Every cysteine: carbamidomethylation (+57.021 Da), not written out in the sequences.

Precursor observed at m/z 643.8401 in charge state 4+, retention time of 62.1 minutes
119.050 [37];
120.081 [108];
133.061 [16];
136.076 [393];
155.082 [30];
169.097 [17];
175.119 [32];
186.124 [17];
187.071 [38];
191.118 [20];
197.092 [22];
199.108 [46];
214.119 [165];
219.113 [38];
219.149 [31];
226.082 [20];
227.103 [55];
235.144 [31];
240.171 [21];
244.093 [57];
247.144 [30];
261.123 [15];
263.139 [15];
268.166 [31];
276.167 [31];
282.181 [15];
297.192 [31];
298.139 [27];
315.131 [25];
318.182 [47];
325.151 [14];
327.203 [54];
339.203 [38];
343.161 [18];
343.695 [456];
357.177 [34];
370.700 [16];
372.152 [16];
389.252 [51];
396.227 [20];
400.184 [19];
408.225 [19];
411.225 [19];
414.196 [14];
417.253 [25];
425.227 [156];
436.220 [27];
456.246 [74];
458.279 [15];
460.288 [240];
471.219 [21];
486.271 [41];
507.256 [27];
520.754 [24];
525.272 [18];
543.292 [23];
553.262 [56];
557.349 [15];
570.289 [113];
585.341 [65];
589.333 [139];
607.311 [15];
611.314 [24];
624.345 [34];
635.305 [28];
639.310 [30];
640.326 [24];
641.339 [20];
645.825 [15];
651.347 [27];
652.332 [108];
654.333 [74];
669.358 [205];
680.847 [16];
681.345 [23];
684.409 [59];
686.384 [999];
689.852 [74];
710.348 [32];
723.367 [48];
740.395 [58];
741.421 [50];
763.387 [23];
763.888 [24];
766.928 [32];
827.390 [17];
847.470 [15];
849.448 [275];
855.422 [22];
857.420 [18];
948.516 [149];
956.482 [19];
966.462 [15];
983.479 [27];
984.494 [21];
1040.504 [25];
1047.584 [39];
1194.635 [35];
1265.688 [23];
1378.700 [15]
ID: VNIENVADQGPGIAFVVYPEALTR [99%]
Chemical formula: C116H182N30O36 | Calculated monoisotopic mass: 2571.3333 Da | Matched intensity: 84% | Protein match: Sodium- and chloride-dependent glycine transporter 2 (SLC6A5, Q9Y345) | Position in protein: 533-556 | Taxon: Homo sapiens | Precursor neutral mass: 2571.331 Da | Stretches of unproven order: V1-N2, P11-I13
Ions assigned: y6 686.384, y6^2 343.695, Imm-Y 136.076, y7 849.448, y4 460.288, b6 669.358, b2 214.119, y7^2 425.227, y8 948.516, y5 589.333, b5 570.289, Imm-F 120.081, b6-NH3 652.332, b4 456.246, int PGIAFV 585.341, b7 740.395, int EN 244.093, b5-NH3 553.262, int PE 227.103, b3 327.203, y3 389.252, b7-NH3 723.367, int AFV 318.182, int PE-CO 199.108, int PGIAF 486.271, y9 1047.584, int AF 219.113, int AD 187.071, int PGIA 339.203, int NIE 357.177, y11-H2O^2 624.345, y14^2 766.928, y1 175.119, y2 276.167, int PGI 268.166, int FV-CO 219.149, int VY-CO 235.144, int FV 247.144, int GP 155.082, int PEA 298.139, b9 983.479, b6-H2O 651.347, int ADQ 315.131, b10 1040.504, int AFVV 417.253, y11 1265.688, b2-NH3 197.092, b8 855.422, int NIEN 471.219, int AF-CO 191.118, int EN-H2O 226.082, int NVAD 400.184, int PEAL 411.225, int ENV 343.161, a2 186.124, int ADQG 372.152, int VY 263.139, b14 1378.700, b9-NH3 966.462, int YP 261.123, int ENVA 414.196, int ENV-H2O 325.151

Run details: In terms of species, the sample is from Homo sapiens. Peptides were generated by digestion with trypsin. Precursor fragmentation: HCD.